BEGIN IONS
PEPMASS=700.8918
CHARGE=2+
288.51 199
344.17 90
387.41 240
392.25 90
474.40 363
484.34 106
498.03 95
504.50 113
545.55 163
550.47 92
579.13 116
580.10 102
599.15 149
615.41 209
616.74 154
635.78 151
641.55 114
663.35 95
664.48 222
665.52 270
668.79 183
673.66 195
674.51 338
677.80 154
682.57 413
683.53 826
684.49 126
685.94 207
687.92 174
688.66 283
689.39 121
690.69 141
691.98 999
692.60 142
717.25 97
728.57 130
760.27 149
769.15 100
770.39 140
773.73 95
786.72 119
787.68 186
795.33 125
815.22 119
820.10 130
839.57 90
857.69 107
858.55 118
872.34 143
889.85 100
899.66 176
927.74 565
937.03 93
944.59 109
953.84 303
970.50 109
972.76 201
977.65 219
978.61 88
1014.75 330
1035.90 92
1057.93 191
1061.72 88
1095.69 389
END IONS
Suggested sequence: [+42.0106]-SDVSALLQASVLR
ID confidence: 99%
Other contenders: n/a
Molecular formula: C60H105N17O21; Calculated mass: 1399.7671 Da; Precursor error: +1.4 ppm; Intensity explained: 38%; Cleavages seen: 9 of 12; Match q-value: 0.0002; Observed mass: 1399.769 Da
Fragment assignments: 288.51 is y2 +LR, 387.41 is y3 +V, 474.40 is y4 +S, 545.55 is y5 +A, 673.66 is y6 +Q, 786.72 is y7 +L, 899.66 is y8 +L, 1057.93 is y10 +SA, 579.13 is y11²⁺ +V, 344.17 is b3 +[+42.0106]-SDV, 615.41 is b6 +SAL, 728.57 is b7 +L, 927.74 is b9 +QA, 1014.75 is b10 +S, 484.34 is b5-H2O, 839.57 is b8-NH3, 1095.69 is b11-H2O, 691.98 is prec-H2O²⁺

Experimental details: Material from Selaginella moellendorffii was analysed. The sample: run type: fraction series; material: green tissue; extract: native protein extract, size exclusion chromatography; fraction: SEC fraction 12. The digesting enzyme was trypsin. Instrument: Orbitrap Fusion Lumos. Fragments were measured at unit resolution, so match them within 0.5 m/z.